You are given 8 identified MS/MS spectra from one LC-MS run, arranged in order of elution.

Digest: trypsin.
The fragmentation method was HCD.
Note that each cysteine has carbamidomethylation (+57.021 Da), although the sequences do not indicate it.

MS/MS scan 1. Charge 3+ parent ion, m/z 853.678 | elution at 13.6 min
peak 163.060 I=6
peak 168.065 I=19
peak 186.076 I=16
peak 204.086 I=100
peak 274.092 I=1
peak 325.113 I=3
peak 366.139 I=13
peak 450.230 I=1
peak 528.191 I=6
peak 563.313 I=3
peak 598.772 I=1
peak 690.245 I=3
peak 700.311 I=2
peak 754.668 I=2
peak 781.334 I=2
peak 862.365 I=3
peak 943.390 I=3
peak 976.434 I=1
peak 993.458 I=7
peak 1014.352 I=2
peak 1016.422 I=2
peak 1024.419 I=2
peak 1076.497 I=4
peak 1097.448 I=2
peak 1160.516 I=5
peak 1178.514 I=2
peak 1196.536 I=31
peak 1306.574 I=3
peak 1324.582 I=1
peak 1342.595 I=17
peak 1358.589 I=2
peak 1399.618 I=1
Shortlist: {"N[Glycan:HexNAc3Hex5Fuc1]NSDISSTR": "good, 90%"}
Modified residues: an N-glycan of composition HexNAc3Hex5Fuc1 on N1; Calculated monoisotopic mass: 2558.0124 Da; Order not fixed by the main ion series: N1-D4, S6-R9
Fragment matches:
168.065: HexNAc-2H2O oxonium
186.076: HexNAc-H2O oxonium
204.086: HexNAc oxonium
366.139: HexHexNAc oxonium
450.230: y4+
528.191: Hex2HexNAc oxonium
563.313: y5+
598.772: Y1++
700.311: Y2++
781.334: Y3++
862.365: Y4++
943.390: Y5++
993.458: Y0+
1196.536: Y1+
1342.595: Y1+Fuc+
1399.618: Y2+

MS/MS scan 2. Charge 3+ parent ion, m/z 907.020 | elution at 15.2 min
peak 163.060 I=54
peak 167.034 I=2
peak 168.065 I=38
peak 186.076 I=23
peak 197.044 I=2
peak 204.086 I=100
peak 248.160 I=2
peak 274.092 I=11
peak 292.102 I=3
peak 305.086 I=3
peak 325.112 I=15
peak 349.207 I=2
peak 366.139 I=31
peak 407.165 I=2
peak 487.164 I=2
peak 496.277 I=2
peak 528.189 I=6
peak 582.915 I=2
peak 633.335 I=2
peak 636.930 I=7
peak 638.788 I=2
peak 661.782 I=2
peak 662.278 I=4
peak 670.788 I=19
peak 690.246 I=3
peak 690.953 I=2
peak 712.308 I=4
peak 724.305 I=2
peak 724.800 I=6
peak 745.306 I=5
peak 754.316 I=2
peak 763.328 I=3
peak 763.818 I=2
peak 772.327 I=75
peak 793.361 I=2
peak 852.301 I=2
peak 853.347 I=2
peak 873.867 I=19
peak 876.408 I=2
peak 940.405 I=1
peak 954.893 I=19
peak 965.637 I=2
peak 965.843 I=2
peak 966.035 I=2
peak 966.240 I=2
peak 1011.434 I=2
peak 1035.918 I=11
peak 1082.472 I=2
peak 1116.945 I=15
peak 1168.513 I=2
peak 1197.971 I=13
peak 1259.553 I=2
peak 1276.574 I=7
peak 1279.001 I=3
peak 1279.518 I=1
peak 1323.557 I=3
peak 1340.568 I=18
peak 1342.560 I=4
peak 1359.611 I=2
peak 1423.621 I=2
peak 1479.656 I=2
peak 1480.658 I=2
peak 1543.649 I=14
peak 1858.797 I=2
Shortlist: {"NGSAAM[Oxidation]CHFTTK with an N-glycan of about 1378 Da, composition not settled": "good, 90%"}
Fragment matches:
168.065: HexNAc-2H2O oxonium
186.076: HexNAc-H2O oxonium
204.086: HexNAc oxonium
248.160: y2+
349.207: y3+
366.139: HexHexNAc oxonium
496.277: y4+
528.189: Hex2HexNAc oxonium
582.915: Y2+++
633.335: y5+
636.930: Y3+++
670.788: Y0++
690.953: Y4+++
772.327: Y1++
793.361: y6+
873.867: Y2++
940.405: y7+
954.893: Y3++
1011.434: y8+
1035.918: Y4++
1082.472: y9+
1116.945: Y5++
1340.568: Y0+
1543.649: Y1+

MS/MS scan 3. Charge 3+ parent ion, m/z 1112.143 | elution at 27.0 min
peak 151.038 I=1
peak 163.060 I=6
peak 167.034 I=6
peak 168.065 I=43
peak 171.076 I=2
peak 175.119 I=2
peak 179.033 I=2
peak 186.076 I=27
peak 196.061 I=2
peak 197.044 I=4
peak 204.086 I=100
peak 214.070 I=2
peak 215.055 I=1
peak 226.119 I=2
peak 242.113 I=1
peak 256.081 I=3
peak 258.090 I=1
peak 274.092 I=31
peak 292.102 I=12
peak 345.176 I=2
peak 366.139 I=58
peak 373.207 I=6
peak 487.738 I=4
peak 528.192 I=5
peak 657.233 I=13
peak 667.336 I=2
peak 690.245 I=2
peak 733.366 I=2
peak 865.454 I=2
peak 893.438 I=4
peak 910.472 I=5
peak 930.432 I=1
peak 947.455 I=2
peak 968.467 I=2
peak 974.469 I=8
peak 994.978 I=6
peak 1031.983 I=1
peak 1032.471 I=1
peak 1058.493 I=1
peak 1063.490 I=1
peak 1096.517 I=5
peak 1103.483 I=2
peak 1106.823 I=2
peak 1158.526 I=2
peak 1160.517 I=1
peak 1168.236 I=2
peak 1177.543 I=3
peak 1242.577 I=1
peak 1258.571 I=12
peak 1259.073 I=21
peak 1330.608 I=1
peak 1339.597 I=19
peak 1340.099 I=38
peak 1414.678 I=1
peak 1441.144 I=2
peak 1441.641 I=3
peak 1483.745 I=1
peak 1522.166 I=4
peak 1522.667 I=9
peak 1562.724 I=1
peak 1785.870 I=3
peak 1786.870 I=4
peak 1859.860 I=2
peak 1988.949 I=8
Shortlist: {"N[Glycan:HexNAc3Hex4NeuAc1]STFGSVEVHNLQPEK": "good, 90%"}
Modified residues: an N-glycan of composition HexNAc3Hex4NeuAc1 on N1; Calculated monoisotopic mass: 3333.4142 Da; Order not fixed by the main ion series: N1-T3, F4-V9, N11-Q13, P14-K16
Fragment matches:
168.065: HexNAc-2H2O oxonium
186.076: HexNAc-H2O oxonium
204.086: HexNAc oxonium
226.119: internal-QP
274.092: NeuAc-H2O oxonium
292.102: NeuAc oxonium
366.139: HexHexNAc oxonium
373.207: y3+
528.192: Hex2HexNAc oxonium
657.233: HexHexNAcNeuAc oxonium
733.366: y13-H2O++
865.454: y7+
893.438: Y0++
994.978: Y1++
1058.493: b10+
1096.517: Y2++
1177.543: Y3++
1258.571: Y4++
1259.073: Y4++ M+1
1339.597: Y5++
1340.099: Y5++ M+1
1483.745: y13+
1785.870: Y0+
1786.870: Y0+ M+1
1988.949: Y1+

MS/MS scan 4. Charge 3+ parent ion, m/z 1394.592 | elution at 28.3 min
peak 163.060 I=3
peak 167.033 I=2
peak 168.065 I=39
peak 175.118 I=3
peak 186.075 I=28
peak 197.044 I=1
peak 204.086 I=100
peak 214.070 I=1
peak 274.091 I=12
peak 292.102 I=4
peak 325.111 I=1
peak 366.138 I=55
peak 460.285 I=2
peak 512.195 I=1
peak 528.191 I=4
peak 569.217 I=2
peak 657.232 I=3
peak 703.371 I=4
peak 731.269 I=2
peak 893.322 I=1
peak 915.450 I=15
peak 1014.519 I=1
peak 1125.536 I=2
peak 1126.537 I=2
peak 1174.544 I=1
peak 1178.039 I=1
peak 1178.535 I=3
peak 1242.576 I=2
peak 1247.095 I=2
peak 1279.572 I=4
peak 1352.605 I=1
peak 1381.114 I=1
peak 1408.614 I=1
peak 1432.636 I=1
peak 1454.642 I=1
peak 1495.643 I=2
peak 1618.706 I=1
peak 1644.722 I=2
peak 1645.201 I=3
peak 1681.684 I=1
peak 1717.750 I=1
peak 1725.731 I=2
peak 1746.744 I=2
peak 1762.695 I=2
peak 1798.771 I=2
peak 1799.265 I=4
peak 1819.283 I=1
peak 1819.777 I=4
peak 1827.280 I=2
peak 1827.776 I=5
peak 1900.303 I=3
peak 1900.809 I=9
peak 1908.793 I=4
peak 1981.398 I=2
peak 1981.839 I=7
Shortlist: {"GLTFQQNASSM[Oxidation]CVPDQDTAIR plus an N-glycan near 1826 Da; its composition is open, taking the precursor as the M+1 isotope peak": "good, 90%"}
Fragment matches:
168.065: HexNAc-2H2O oxonium
175.118: y1+
186.075: HexNAc-H2O oxonium
204.086: HexNAc oxonium
366.138: HexHexNAc oxonium
460.285: y4+
528.191: Hex2HexNAc oxonium
703.371: y6+
915.450: y8+
1014.519: y9+
1174.544: y10+
1178.039: Y0++
1178.535: Y0++ M+1
1279.572: Y1++
1381.114: Y2++
1408.614: y12+
1495.643: y13+

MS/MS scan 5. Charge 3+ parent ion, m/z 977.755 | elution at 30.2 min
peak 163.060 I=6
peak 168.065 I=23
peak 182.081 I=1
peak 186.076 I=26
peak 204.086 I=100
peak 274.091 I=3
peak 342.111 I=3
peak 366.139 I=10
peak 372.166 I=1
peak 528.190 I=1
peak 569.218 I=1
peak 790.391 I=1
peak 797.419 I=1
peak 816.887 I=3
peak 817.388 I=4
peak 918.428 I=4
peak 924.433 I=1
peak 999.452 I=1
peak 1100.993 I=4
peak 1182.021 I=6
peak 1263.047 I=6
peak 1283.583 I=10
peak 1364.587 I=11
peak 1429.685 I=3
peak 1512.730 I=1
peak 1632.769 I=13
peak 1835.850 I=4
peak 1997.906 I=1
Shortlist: {"SFHN[Glycan:HexNAc5Hex3]FTLCYIK": "good, 90%"}
Modified residues: an N-glycan of composition HexNAc5Hex3 on N4; Calculated monoisotopic mass: 2930.2413 Da; Order not fixed by the main ion series: S1-H3, N4-F5, T6-I10
Fragment matches:
168.065: HexNAc-2H2O oxonium
186.076: HexNAc-H2O oxonium
204.086: HexNAc oxonium
366.139: HexHexNAc oxonium
372.166: b3+
528.190: Hex2HexNAc oxonium
797.419: y6+
816.887: Y1++
817.388: Y1++ M+1
918.428: Y2++
999.452: Y3++
1283.583: b10+
1429.685: Y0+
1632.769: Y1+
1835.850: Y2+
1997.906: Y3+

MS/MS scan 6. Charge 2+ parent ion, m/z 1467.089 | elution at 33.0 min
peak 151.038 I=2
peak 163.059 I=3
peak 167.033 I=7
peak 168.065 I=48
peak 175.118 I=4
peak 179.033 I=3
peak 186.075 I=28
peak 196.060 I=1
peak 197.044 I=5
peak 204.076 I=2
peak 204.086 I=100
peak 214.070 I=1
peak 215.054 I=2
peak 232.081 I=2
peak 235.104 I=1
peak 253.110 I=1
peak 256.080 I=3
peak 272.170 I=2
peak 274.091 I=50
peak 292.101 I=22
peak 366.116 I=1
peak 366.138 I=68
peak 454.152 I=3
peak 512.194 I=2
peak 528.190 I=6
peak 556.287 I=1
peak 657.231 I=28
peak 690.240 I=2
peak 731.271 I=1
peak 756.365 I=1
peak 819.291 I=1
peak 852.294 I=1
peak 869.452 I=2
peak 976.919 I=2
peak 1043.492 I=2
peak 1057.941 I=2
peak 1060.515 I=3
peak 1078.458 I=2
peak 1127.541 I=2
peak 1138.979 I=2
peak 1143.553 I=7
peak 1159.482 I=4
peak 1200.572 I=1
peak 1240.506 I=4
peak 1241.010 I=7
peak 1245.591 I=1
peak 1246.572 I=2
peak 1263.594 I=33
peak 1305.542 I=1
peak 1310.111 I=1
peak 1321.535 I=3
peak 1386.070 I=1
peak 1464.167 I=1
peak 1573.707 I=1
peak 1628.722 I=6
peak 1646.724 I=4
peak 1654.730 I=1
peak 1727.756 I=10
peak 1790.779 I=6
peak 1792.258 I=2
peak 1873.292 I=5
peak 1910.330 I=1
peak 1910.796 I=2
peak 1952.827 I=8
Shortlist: {"FNGSVSFFR plus an N-glycan near 1873 Da; its composition is open": "good, 90%"}
Fragment matches:
168.065: HexNAc-2H2O oxonium
175.118: y1+
186.075: HexNAc-H2O oxonium
204.086: HexNAc oxonium
274.091: NeuAc-H2O oxonium
292.101: NeuAc oxonium
366.138: HexHexNAc oxonium
528.190: Hex2HexNAc oxonium
556.287: y4+
657.231: HexHexNAcNeuAc oxonium
976.919: Y5++
1060.515: Y0+
1263.594: Y1+
1628.722: Y3+
1790.779: Y4+
1952.827: Y5+

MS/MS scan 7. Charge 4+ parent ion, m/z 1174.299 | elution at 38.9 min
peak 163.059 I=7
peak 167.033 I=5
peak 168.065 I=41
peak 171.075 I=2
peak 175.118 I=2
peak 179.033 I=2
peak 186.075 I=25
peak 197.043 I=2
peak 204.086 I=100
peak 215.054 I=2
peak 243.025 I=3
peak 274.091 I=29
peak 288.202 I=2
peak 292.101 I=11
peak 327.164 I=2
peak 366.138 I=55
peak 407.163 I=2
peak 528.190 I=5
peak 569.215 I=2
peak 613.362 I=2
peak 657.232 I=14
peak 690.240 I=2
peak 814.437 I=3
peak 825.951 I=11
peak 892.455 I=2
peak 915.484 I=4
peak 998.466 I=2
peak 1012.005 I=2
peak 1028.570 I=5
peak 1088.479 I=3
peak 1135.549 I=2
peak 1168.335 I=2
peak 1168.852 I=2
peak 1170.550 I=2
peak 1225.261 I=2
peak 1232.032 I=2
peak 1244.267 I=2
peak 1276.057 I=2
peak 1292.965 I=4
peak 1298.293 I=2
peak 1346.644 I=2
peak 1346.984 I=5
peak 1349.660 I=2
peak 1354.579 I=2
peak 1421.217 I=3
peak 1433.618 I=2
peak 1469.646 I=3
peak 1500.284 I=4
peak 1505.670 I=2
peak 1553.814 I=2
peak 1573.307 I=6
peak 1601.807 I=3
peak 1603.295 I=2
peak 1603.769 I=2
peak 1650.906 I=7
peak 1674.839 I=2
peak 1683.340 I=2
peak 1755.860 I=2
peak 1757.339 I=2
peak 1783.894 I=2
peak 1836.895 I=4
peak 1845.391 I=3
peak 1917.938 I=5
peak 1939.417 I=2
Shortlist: {"RSN[Glycan:HexNAc4Hex4Fuc1NeuAc1]YTPITNVPPEVTVLTNSPVELR": "good, 90%"}
Modified residues: an N-glycan of composition HexNAc4Hex4Fuc1NeuAc1 on N3; Calculated monoisotopic mass: 4693.1639 Da; Order not fixed by the main ion series: R1-V10, P11-V16, N19-S20, P21-E23
Fragment matches:
168.065: HexNAc-2H2O oxonium
175.118: y1+
186.075: HexNAc-H2O oxonium
204.086: HexNAc oxonium
274.091: NeuAc-H2O oxonium
288.202: y2+
292.101: NeuAc oxonium
366.138: HexHexNAc oxonium
528.190: Hex2HexNAc oxonium
613.362: y5+
657.232: HexHexNAcNeuAc oxonium
814.437: y7+
825.951: y15++
915.484: y8+
1028.570: y9+
1500.284: Y1++
1573.307: Y1+Fuc++
1601.807: Y2++
1650.906: y15+
1674.839: Y2+Fuc++

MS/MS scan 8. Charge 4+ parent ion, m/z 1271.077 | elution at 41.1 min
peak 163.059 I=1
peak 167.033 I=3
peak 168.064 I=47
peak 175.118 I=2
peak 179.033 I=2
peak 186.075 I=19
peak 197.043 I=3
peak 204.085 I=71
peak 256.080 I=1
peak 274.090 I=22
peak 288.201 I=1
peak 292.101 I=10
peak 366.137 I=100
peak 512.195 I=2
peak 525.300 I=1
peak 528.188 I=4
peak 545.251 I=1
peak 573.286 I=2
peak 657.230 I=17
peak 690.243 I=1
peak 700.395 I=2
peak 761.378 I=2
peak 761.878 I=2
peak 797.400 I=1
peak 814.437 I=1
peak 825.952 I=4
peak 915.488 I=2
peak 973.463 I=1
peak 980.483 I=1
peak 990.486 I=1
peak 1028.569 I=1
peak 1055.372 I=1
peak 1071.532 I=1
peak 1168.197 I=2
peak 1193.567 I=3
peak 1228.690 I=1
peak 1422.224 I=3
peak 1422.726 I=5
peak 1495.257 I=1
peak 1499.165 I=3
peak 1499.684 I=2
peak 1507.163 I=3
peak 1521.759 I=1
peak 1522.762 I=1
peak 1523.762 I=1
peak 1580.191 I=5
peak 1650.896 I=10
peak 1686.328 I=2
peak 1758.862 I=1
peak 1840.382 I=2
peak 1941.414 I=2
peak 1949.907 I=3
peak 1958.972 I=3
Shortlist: {"SNYTPITNVPPEVTVLTNSPVELR plus an N-glycan near 2441 Da; its composition is open": "good, 90%"}
Fragment matches:
168.064: HexNAc-2H2O oxonium
175.118: y1+
186.075: HexNAc-H2O oxonium
204.085: HexNAc oxonium
274.090: NeuAc-H2O oxonium
288.201: y2+
292.101: NeuAc oxonium
366.137: HexHexNAc oxonium
525.300: internal-PITNV
528.188: Hex2HexNAc oxonium
657.230: HexHexNAcNeuAc oxonium
700.395: y6+
814.437: y7+
825.952: y15++
915.488: y8+
973.463: b9-NH3+
990.486: b9+
1028.569: y9+
1228.690: y11+
1422.224: Y1++
1422.726: Y1++ M+1
1523.762: Y2++
1650.896: y15+